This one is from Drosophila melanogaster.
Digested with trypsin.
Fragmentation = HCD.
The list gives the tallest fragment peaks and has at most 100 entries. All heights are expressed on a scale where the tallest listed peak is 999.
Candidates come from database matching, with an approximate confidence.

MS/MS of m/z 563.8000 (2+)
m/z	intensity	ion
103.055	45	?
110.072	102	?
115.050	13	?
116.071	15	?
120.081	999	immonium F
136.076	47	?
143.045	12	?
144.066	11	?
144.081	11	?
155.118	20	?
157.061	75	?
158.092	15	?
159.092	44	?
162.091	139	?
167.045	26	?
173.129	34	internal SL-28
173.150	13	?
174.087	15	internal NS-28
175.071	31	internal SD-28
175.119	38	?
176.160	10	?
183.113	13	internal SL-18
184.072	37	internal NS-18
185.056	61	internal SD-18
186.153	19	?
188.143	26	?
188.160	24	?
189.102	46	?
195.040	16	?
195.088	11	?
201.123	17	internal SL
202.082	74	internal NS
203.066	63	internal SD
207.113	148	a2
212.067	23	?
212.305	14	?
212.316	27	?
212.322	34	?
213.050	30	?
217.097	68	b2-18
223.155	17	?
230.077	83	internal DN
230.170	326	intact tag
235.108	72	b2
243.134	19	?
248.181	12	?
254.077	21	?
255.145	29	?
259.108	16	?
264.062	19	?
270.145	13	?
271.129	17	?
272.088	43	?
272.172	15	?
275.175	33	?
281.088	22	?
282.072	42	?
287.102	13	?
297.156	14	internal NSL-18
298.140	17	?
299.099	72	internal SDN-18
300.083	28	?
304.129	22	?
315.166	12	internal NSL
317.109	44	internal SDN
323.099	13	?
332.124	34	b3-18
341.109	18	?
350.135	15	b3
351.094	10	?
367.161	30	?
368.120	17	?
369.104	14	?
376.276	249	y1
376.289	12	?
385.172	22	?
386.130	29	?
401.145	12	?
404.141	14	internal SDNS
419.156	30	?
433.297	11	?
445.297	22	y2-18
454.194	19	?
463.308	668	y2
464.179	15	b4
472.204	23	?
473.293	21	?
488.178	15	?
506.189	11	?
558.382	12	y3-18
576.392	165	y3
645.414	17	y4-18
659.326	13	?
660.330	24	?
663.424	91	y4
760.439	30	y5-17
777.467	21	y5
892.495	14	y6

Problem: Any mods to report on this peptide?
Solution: Yes, the peptide is modified: a TMT 6/10/11-plex tag on K8.

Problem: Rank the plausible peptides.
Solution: FSDNSLSK(+229.16)
Match probability: 99%

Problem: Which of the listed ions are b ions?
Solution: b2, b3 and b4.